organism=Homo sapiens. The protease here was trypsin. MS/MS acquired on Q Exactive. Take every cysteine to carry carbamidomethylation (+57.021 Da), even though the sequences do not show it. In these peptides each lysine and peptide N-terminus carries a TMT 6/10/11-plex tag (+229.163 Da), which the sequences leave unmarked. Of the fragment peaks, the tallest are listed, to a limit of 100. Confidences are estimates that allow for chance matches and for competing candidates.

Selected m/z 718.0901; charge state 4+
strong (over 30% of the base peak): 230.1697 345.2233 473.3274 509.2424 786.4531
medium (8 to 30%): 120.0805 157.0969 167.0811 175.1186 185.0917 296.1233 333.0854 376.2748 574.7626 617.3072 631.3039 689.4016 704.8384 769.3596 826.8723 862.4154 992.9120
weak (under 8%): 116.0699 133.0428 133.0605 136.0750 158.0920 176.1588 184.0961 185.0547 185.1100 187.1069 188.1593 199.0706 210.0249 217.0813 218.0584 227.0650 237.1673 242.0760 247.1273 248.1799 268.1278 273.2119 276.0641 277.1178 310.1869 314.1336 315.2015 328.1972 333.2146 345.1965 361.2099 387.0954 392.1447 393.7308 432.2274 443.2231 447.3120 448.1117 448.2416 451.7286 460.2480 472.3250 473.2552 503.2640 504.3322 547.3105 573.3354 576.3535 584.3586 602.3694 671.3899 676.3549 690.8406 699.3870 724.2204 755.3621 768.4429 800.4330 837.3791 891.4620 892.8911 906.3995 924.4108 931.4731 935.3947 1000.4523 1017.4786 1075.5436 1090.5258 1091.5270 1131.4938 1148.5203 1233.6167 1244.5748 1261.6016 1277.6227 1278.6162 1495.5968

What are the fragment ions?
376.2748: y1 +K, 473.3274: y2 +P, 237.1673: y2²⁺, 602.3694: y3 +E, 689.4016: y4 +S, 786.4531: y5 +P, 393.7308: y5²⁺, 345.1965: b1 +D, 432.2274: b2 +S, 503.2640: b3 +A, 451.7286: b6²⁺ +QRD, 1017.4786: b7 +D, 509.2424: b7²⁺, 1148.5203: b8 +M, 574.7626: b8²⁺, 1261.6016: b9 +I, 631.3039: b9²⁺, 704.8384: b10²⁺ +F, 769.3596: b11²⁺ +E, 826.8723: b12²⁺ +D, 935.3947: b14²⁺ +CG, 992.9120: b15²⁺ +D, 584.3586: y3-H2O, 671.3899: y4-H2O, 768.4429: y5-H2O, 1000.4523: b7-NH3, 1131.4938: b8-NH3, 1244.5748: b9-NH3, 157.0969: internal-PS-CO, 167.0811: internal-PS-H2O, 185.0917: internal-PS, 199.0706: internal-SE-H2O, 217.0813: internal-SE, 218.0584: internal-CG, 276.0641: internal-DC, 277.1178: internal-FE, 296.1233: internal-PSE-H2O, 314.1336: internal-PSE, 333.0854: internal-DCG, 392.1447: internal-FED, 448.1117: internal-DCGD, 120.0805: imm(F), 133.0428: imm(C(cam)), 230.1697: whole tag

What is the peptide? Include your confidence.
DSAQRDDMIFEDCGDVPSEPK
Match probability: 99%

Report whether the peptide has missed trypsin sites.
1 left uncut: after R5.

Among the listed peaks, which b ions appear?
b1, b2, b3, b6, b7, b8, b9, b10, b11, b12, b14 and b15.